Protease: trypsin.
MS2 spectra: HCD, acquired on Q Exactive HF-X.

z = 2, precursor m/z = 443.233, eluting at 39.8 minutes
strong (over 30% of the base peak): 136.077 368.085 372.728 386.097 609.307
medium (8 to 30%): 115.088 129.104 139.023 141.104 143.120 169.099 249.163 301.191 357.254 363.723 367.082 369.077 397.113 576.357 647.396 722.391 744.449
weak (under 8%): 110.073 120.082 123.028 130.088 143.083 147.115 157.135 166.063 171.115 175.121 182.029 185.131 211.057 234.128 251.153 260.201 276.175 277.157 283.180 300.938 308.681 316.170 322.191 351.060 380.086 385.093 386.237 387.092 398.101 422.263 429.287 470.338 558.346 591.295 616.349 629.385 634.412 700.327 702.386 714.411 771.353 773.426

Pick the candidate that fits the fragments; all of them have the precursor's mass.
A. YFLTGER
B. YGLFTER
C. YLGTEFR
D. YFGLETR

(C)
The number of matched b and y ions is 2 for A, 2 for B, 5 for C and 2 for D.

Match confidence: 0.95
Labelled peaks: 175.12 (y1), 322.19 (y2), 609.31 (y5), 722.39 (y6), 277.16 (b2), 591.30 (y5-H2O), 316.17 (b3-H2O), 249.16 (a2), 120.08 (F immonium), 136.08 (Y immonium)